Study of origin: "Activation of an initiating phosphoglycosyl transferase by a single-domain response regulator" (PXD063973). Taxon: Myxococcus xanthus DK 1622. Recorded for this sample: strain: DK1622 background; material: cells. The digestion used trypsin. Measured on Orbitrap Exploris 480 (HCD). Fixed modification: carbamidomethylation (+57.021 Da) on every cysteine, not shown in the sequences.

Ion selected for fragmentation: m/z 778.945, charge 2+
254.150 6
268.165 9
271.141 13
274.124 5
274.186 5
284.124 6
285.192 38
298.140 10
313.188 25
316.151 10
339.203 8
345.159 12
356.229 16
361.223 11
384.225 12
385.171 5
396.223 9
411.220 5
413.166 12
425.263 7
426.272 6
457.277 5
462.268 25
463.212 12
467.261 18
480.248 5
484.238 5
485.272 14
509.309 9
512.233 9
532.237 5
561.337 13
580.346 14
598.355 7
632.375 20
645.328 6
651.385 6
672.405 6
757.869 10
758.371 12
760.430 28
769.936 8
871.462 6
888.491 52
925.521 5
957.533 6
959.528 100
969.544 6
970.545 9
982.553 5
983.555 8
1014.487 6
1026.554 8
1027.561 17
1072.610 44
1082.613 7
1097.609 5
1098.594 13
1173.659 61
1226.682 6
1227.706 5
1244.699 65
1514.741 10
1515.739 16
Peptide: AAGIATLAQQAVTSVR 90%
Formula: C66H117N21O22
Theoretical neutral mass: 1555.8682 Da
Matched intensity: 64%
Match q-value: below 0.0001
From protein: Probable nicotinate-nucleotide pyrophosphorylase [carboxylating] (nadC, Q1D3Z3)
Position in protein: 108-123
Protein's organism: Myxococcus xanthus
Measured neutral mass: 1555.875 Da
Residues whose order the peaks leave open: A1-I4, V15-R16
Peak assignments:
274.186 y2
285.192 a4
313.188 b4
356.229 a5
361.223 y3
384.225 b5
457.277 a6
462.268 y4
467.261 b6-H2O
485.272 b6
561.337 y5
580.346 b7-H2O
598.355 b7
632.375 y6
651.385 b8-H2O
760.430 y7
769.936 prec-H2O++
871.462 y8-NH3
888.491 y8
959.528 y9
1072.610 y10
1173.659 y11
1226.682 y12-H2O
1244.699 y12